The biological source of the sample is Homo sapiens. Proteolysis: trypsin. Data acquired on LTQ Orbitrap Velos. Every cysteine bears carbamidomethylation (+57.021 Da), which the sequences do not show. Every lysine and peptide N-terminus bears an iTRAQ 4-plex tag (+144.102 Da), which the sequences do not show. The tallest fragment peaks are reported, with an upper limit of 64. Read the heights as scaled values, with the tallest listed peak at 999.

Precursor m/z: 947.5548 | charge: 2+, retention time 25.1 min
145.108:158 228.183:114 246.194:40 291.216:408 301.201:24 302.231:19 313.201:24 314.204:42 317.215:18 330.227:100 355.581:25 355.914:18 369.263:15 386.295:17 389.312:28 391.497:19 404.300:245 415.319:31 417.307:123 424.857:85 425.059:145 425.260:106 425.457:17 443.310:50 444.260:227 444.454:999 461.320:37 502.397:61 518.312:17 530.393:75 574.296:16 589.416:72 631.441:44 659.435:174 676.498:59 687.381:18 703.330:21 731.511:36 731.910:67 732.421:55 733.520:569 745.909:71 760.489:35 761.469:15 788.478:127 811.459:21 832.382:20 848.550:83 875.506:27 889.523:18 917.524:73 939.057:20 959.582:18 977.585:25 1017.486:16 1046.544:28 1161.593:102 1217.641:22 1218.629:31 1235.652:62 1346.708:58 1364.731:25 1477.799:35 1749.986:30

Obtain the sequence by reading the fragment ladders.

Neutral mass 1893.095 Da (precursor m/z 947.5548, 2+).

y series, read from the C-terminus, starting from water plus a proton (19.018):
y1 291.216: +272.198 = K(+144.10)
y2 404.300: +113.084 = L/I
y3 676.498: +272.198 = K(+144.10)
y4 733.520: +57.022 = G
y5 848.550: +115.030 = D
y6 977.585: +129.035 = E
y? 1364.731: +387.146 = an unread stretch
y? 1477.799: +113.068 = L/I
From the final y ion to the whole peptide (MH+): 416.30 = K(+144.10) with the terminal +144.10

Take a proton (1.007) as the start and read the b series from the N-terminus:
b1 417.307: +416.300 = K(+144.10) with the terminal +144.10
b2 530.393: +113.086 = L/I
b3 659.435: +129.042 = E
b4 788.478: +129.043 = E
b5 917.524: +129.046 = E
b7 1161.593: +244.069 = a gap consistent with D + E, or M(+15.99) + P

The sequence assigned to this spectrum is KLEEEEDGKLK, and its computed mass is 1893.091 Da. These steps cannot tell L from I.

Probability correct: 0.99
Assignments: 733.52 [y4] | 291.22 [y1] | 404.30 [y2] | 659.44 [b3] | 145.11 [intact tag] | 788.48 [b4] | 417.31 [b1] | 1161.59 [b7] | 330.23 [internal GK] | 848.55 [y5] | 530.39 [b2] | 917.52 [b5] | 745.91 [b9²⁺] | 502.40 [a2] | 676.50 [y3] | 1346.71 [y9-H2O] | 443.31 [internal GKL] | 631.44 [a3] | 1477.80 [y10] | 389.31 [a1] | 1364.73 [y9] | 977.59 [y6] | 302.23 [internal GK-CO] | 959.58 [y6-H2O] | 889.52 [a5] | 574.30 [internal EDGK]